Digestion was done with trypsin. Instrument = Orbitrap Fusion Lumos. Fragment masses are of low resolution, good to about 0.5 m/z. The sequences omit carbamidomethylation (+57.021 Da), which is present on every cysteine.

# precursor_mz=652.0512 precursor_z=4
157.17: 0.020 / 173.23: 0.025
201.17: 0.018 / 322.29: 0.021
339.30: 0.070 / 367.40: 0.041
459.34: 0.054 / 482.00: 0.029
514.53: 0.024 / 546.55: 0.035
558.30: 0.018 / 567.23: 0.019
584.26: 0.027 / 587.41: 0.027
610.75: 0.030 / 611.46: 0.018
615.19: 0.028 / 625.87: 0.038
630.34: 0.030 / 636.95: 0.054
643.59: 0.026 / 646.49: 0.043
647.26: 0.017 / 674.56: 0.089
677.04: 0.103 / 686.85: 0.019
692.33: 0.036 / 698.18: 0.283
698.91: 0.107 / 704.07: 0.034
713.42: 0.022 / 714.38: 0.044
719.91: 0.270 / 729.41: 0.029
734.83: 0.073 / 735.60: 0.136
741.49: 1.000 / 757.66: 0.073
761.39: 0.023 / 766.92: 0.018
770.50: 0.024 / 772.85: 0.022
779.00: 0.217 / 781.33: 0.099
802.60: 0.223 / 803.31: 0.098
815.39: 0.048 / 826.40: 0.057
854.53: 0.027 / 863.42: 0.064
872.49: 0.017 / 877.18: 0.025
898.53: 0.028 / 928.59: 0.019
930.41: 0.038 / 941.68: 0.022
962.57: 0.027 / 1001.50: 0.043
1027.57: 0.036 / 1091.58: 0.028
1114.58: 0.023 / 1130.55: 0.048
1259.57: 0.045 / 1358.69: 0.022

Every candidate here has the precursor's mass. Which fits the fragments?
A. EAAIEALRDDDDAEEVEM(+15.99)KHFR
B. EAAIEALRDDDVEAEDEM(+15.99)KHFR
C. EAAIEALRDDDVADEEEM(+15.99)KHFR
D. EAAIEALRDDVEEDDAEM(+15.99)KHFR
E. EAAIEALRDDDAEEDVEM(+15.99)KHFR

A
In terms of matched b and y ions, the counts are 26 for A, 21 for B, 20 for C, 20 for D and 22 for E.

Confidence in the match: 0.99
What each peak is:
mz,ion
173.23,a2
201.17,b2
322.29,y2
459.34,y3
482.00,y7^2
587.41,y4
646.49,y10^2
674.56,y16^3
698.18,y17^3 or b7
704.07,y11^2
741.49,y18^3
761.39,y12^2
779.00,y19^3
802.60,y20^3
854.53,b8
863.42,y6
962.57,y7
1091.58,y8